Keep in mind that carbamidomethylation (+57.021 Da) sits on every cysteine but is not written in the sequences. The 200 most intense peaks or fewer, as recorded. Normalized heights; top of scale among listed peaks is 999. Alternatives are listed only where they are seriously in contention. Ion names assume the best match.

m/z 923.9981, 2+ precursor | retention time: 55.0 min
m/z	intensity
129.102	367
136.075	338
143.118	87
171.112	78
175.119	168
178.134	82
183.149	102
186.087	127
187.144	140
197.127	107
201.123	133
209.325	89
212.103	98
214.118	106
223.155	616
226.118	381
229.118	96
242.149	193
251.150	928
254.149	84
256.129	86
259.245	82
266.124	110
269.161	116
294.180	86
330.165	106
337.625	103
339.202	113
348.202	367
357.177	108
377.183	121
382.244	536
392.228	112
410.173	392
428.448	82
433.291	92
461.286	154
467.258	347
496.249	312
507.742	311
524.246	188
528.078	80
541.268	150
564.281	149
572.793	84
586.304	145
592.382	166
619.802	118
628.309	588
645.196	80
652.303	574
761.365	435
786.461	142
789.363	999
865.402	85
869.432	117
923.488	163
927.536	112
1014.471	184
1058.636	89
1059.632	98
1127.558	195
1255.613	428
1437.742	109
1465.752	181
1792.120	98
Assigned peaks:
| m/z | ion |
|---|---|
| 254.149 | b3-H2O |
| 339.202 | int PQL |
| 348.202 | int PIH |
| 382.244 | y3 |
| 461.286 | int PIHI |
| 467.258 | int PQLQ |
| 496.249 | a5 |
| 507.742 | b9++ |
| 524.246 | b5 |
| 564.281 | b10++ |
| 592.382 | y5 |
| 619.802 | b11-NH3++ |
| 628.309 | b11++ |
| 652.303 | b6 |
| 761.365 | a7 |
| 789.363 | b7 |
| 1014.471 | b9 |
| 1058.636 | y9 |
| 1059.632 | y9 13C |
| 1127.558 | b10 |
| 1255.613 | b11 |
| 1465.752 | b13 |
Sequence: LASDHQHPQLQPIHIL
Confidence: good, 85%
Not ruled out: -
Modifications: none; Chemical formula: C83H131N25O23; Calculated monoisotopic mass: 1845.9850 Da; Precursor mass error: -1.8 ppm; Cleavages seen: 7 of 15; Neutral mass: 1845.982 Da; Cleavage: one end was not made by the enzyme; Stretches of unproven order: L1-H5, P8-Q9, P12-I13, H14-L16

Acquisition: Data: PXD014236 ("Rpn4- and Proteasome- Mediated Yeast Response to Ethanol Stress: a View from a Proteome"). This sample is of Saccharomyces cerevisiae origin. Baker's yeast strains (wild type, RPN4 deletion, and reduced-proteasome PRE1 promoter mutant) were exposed briefly to ethanol. The proteomes were compared to see how the ubiquitin-proteasome system and Rpn4 shape the ethanol stress response. Recorded for this sample: medium: YPD. Peptides were generated by digestion with trypsin. Data acquired on Q Exactive HF.